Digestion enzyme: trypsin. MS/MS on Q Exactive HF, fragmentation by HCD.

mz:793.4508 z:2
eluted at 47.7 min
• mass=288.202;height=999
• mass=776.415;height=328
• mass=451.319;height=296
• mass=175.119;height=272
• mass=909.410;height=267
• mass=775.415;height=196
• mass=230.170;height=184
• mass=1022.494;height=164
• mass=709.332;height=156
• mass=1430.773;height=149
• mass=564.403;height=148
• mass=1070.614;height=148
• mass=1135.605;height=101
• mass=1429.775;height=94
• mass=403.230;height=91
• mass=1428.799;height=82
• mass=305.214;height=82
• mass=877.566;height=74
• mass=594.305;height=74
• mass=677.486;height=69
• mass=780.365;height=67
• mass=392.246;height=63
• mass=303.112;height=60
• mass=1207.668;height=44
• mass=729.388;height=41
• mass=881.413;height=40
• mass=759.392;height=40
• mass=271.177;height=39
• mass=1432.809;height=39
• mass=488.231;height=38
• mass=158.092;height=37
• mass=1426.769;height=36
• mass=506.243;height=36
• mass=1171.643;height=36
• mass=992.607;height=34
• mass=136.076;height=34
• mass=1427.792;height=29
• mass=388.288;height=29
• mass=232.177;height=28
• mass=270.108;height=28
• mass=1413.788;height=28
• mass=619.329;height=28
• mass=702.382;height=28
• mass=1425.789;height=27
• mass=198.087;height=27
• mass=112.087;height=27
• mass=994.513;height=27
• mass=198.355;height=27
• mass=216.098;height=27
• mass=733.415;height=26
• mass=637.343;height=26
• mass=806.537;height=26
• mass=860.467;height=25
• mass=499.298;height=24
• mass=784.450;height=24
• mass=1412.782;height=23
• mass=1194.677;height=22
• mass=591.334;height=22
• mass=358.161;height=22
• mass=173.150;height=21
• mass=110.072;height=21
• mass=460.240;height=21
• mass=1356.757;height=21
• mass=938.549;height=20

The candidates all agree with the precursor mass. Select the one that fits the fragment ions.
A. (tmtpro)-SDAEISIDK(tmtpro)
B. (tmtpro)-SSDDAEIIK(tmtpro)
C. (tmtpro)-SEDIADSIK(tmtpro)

B, (tmtpro)-SSDDAEIIK(tmtpro). Matched b and y ion counts: 3 for A, 11 for B and 5 for C.

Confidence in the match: 99%
Identified fragments: 305.21 tag ion; 392.25 b1; 451.32 y1; 564.40 y2; 594.31 b3; 677.49 y3; 709.33 b4; 780.37 b5; 784.45 precursor-H2O²⁺; 806.54 y4; 877.57 y5; 881.41 a6; 909.41 b6; 1022.49 b7